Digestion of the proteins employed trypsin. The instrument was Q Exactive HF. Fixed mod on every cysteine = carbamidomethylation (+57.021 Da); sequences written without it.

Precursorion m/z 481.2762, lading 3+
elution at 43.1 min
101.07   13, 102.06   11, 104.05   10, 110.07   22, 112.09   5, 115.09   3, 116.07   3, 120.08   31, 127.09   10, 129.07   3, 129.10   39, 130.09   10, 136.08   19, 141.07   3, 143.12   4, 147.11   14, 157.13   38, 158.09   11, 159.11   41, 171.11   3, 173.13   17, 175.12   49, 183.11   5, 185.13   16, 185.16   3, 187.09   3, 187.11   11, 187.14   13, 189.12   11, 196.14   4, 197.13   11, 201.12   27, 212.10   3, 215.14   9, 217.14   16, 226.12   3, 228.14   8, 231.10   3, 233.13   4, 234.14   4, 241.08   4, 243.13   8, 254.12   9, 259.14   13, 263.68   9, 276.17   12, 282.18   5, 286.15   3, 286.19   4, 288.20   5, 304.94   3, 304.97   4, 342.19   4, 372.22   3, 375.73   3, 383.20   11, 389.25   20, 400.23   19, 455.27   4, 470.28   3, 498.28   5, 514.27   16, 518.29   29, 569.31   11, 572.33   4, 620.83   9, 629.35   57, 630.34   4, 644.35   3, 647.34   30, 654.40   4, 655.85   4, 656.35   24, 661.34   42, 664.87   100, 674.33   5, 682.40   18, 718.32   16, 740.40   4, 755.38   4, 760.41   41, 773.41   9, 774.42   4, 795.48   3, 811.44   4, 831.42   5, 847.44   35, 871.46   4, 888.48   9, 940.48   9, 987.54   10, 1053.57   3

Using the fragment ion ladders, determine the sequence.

Converting the precursor at m/z 481.2762 (3+) to neutral mass gives 1440.807 Da.

Reading the y ions from the C-terminus, with water plus a proton (19.018) as the start:
y1 175.12: +156.10 = R
y2 276.17: +101.05 = T
y3 389.25: +113.08 = L/I
y4 518.29: +129.04 = E
y5 647.34: +129.05 = E
y6 760.41: +113.07 = L/I
y7 888.48: +128.07 = Q
y8 987.54: +99.06 = V
MH+ minus the last y ion: 454.27 = an unresolved gap

b ions: N-terminus first, starting mass one proton (1.007):
b2 185.13: +184.12 = a mass that would fit A + L/I
b4 455.27: +270.14 = a mass that would fit N + R
b6 682.40: +227.13 = a mass that would fit A + R, or L/I + N, or Q + V
b7 795.48: +113.08 = L/I
b9 1053.57: +258.09 = possibly E + E
Mass difference, last b ion to MH+ minus H2O: 370.23 = an unresolved gap

Putting the steps together: [184.12][270.14]VQLEELTR. This is not a full sequence. Mass does not tell L from I, so L stands for either.

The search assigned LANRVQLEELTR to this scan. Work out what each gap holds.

The gap of 184.12 is LA, calculated 184.121.
The gap of 270.14 is NR, calculated 270.144.
Calculated mass 1440.805 Da; observed 1440.807 Da.

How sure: high, 99%
Annotation: 101.07 Imm-Q, 102.06 Imm-E, 112.09 Imm-R-17, 157.13 a2, 158.09 y1-17, 175.12 y1, 185.13 b2, 187.14 int. LT-28, 197.13 int. LT-18, 215.14 int. LT, 228.14 b4^2, 243.13 int. LE, 259.14 y2-17, 276.17 y2, 342.19 int. ANR, 372.22 y3-17, 389.25 y3, 455.27 b4, 498.28 int. NRVQ, 518.29 y4, 572.33 y9^2, 620.83 y10-17^2, 629.35 y10^2, 647.34 y5, 654.40 a6, 655.85 y11-18^2, 656.35 y11-17^2, 664.87 y11^2, 682.40 b6, 760.41 y6, 795.48 b7, 871.46 y7-17, 888.48 y7, 987.54 y8, 1053.57 b9